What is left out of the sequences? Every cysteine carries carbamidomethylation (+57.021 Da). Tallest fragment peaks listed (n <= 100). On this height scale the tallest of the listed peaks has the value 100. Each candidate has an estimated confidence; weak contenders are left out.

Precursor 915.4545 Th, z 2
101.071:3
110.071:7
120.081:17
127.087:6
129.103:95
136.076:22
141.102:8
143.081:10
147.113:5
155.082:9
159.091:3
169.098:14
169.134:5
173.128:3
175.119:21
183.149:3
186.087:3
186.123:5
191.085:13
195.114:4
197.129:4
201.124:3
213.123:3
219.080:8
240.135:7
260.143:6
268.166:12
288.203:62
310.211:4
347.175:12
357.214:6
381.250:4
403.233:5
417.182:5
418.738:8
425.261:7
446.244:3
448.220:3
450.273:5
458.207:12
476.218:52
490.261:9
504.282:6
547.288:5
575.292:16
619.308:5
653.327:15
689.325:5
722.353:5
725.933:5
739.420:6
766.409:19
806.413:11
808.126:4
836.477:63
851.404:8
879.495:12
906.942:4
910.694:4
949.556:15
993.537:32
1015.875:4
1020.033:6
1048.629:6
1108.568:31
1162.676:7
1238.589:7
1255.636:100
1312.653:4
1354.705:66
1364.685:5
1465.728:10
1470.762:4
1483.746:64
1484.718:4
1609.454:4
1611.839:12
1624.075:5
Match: SMKEVFDNILYSDLR
ID confidence: 0.99
Next best: n/a
Chemical formula: C81H128N20O26S; Precursor error: -4.6 ppm; Intensity explained: 60%; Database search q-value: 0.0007; Neutral mass: 1828.894 Da
Ion assignments:
120.081  immonium F
136.076  immonium Y
175.119  y1
191.085  a2
219.080  b2
260.143  internal MK
288.203  y2
347.175  b3
357.214  internal KEV
403.233  y3
448.220  a4
458.207  b4-H2O
476.218  b4
490.261  y4
504.282  internal KEVF
547.288  a5
575.292  b5
653.327  y5
722.353  b6
766.409  y6
879.495  y7
906.942  prec-NH3²⁺
993.537  y8
1108.568  y9
1255.636  y10
1354.705  y11
1465.728  y12-H2O
1483.746  y12
1611.839  y13

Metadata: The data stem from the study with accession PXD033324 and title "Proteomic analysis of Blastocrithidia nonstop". The sample: organism: Blastocrithidia nonstop; strain: p57; material: cells; extract: tryptic peptides (FASP). Proteins were digested with trypsin. MS/MS on LTQ Orbitrap Elite, fragmentation by HCD.